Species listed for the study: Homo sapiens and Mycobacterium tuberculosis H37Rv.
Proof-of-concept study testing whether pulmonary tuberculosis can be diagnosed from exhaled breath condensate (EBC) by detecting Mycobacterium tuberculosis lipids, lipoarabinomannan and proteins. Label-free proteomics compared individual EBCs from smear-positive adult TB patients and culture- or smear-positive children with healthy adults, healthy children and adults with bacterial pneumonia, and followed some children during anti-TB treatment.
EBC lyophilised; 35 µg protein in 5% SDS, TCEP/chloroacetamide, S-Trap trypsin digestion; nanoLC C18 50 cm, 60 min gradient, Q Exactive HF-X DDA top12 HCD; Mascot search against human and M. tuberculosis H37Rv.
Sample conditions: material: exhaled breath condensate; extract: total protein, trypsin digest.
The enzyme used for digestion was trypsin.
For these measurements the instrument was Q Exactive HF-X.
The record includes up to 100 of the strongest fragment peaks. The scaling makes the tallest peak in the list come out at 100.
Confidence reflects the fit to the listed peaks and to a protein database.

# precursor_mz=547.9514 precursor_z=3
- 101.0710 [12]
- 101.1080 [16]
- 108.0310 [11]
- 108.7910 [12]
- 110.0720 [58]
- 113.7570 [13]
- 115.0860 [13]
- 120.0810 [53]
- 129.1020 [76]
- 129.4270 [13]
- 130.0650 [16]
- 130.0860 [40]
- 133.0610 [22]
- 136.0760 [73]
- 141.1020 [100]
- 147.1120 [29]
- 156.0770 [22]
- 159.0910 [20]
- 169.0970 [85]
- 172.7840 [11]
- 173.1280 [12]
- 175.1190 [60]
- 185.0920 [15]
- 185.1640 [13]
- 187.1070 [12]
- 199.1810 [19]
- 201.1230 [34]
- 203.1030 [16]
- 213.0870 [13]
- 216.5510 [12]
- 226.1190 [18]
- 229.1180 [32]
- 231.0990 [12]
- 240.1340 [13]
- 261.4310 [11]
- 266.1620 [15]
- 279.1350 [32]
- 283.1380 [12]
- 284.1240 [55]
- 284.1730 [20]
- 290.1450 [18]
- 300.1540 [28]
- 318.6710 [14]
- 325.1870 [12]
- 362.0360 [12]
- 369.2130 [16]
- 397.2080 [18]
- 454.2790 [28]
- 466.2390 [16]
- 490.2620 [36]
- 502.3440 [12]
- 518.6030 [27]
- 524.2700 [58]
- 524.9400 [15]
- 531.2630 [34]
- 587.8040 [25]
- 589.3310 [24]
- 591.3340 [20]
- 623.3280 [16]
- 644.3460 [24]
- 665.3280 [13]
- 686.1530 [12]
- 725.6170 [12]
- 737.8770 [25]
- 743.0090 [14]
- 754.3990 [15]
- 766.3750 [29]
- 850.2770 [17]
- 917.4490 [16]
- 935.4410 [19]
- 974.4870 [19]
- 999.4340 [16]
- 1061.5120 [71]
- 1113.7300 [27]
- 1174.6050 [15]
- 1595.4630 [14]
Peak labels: y1 +K (147.11), y2 +H (284.17), y4 +AV (454.28), y5 +H (591.33), y6 +Y (754.40), y7 +Y (917.45), y8 +G (974.49), y9 +S (1061.51), y9²⁺ (531.26), y10 +L (1174.61), y10²⁺ (587.80), y11²⁺ +L (644.35), y14³⁺ +PAD (524.27), b2 +AP (169.10), b3 +A (240.13), y1-H2O (129.10), y1-NH3 (130.09), y2-H2O (266.16), a2 (141.10), int(PAD) (284.12), int(ADL) (300.15), int(PADL) (397.21), K immonium (101.11), H immonium (110.07), Y immonium (136.08)
Best hit: APADLLSGYYHAVHK
Match confidence: very strong, 99%
Could also be: none close
Mods: none
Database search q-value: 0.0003
Protein match: Conserved protein (Rv0443, O53728)
Position in protein: 103-117
Protein's organism: Mycobacterium tuberculosis
Residues the ladder does not order: A12-V13